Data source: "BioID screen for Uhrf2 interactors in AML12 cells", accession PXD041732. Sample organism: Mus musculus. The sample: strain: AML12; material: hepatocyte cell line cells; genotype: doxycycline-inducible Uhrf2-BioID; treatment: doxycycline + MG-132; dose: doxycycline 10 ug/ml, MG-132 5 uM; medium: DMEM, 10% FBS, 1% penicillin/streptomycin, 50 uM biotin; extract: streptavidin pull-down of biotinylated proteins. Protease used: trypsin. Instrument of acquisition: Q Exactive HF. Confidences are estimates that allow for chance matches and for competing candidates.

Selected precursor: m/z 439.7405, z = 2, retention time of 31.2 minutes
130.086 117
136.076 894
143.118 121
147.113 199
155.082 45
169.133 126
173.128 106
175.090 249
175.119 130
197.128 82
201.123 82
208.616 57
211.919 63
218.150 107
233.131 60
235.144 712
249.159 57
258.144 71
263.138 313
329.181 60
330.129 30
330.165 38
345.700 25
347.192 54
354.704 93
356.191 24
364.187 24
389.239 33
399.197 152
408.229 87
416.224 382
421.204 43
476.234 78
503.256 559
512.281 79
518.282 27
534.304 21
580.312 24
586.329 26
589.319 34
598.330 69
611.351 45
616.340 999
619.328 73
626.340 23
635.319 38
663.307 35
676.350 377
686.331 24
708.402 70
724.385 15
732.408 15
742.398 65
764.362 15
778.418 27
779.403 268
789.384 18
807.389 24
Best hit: VYLSPGSR (0.99)
Intensity explained: 62%; Backbone bonds with an ion: 5 of 7; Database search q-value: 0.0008; Measured neutral mass: 877.466 Da
Marked peaks:
130.086 117 ?
136.076 894 Imm-Y
143.118 121 ?
147.113 199 ?
155.082 45 internal PG
169.133 126 ?
173.128 106 internal LS-28
175.090 249 ?
175.119 130 y1
197.128 82 ?
201.123 82 internal LS
208.616 57 y4^2
211.919 63 ?
218.150 107 ?
233.131 60 ?
235.144 712 a2
249.159 57 ?
258.144 71 ?
263.138 313 b2
329.181 60 ?
330.129 30 ?
330.165 38 ?
345.700 25 ?
347.192 54 ?
354.704 93 ?
356.191 24 ?
364.187 24 internal YLS
389.239 33 ?
399.197 152 y4-17
408.229 87 ?
416.224 382 y4
421.204 43 ?
476.234 78 ?
503.256 559 y5
512.281 79 ?
518.282 27 ?
534.304 21 ?
580.312 24 ?
586.329 26 ?
589.319 34 ?
598.330 69 y6-18
611.351 45 ?
616.340 999 y6
619.328 73 ?
626.340 23 ?
635.319 38 ?
663.307 35 ?
676.350 377 ?
686.331 24 ?
708.402 70 ?
724.385 15 ?
732.408 15 ?
742.398 65 ?
764.362 15 ?
778.418 27 ?
779.403 268 y7
789.384 18 ?
807.389 24 ?
Likely interfering peptide: AMSLEEAK [z=2] - 147.113: y1; 218.150: y2; 347.192: y3; 476.234: y4; 589.319: y5; 676.350: y6; 807.389: y7